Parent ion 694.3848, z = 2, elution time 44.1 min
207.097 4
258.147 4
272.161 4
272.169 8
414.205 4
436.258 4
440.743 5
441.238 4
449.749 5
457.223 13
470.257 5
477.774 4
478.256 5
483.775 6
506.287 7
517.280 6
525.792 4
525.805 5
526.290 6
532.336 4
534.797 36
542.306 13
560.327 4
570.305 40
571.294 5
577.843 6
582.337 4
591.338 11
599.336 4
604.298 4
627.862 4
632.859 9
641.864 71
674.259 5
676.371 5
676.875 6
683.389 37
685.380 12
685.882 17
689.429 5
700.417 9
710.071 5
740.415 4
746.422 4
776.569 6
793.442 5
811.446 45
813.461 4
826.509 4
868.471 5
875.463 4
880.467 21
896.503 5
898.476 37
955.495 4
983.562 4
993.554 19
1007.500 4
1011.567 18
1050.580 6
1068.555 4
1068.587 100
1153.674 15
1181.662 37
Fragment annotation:
y2: 207.10
int. SLG: 258.15
int. GIT: 272.16
b8-H2O 2+: 440.74
b8 2+: 449.75
b4: 457.22
b9 2+: 506.29
b10-H2O 2+: 525.79
y10-H2O 2+: 525.81
b10-NH3 2+: 526.29
b10 2+: 534.80
a5: 542.31
b5: 570.31
b11-H2O 2+: 582.34
b11 2+: 591.34
y11-H2O 2+: 599.34
b12-H2O 2+: 632.86
b12 2+: 641.86
b6: 683.39
prec-H2O 2+: 685.38
prec-H2O 2+ isotope: 685.88
b7-H2O: 793.44
b7: 811.45
b8-H2O: 880.47
b8: 898.48
b9-H2O: 993.55
b9: 1011.57
b10-H2O: 1050.58
b10: 1068.59
a11: 1153.67
b11: 1181.66
Hits: {"ATFHLLQSLGITS": 0.98}
Molecular formula: C63H102N16O19
Calculated mass: 1386.7507 Da
Bond coverage: 9 of 12
Protein match: Ectonucleoside triphosphate diphosphohydrolase 5 (Entpd5, Q9WUZ9)
Residues whose order the peaks leave open: A1-H4

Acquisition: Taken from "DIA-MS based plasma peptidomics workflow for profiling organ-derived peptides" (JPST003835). Sample source (organism): Mus musculus. The sample: material: liver; extract: endogenous peptide extract. No protease was added before measurement. Source instrument: timsTOF HT.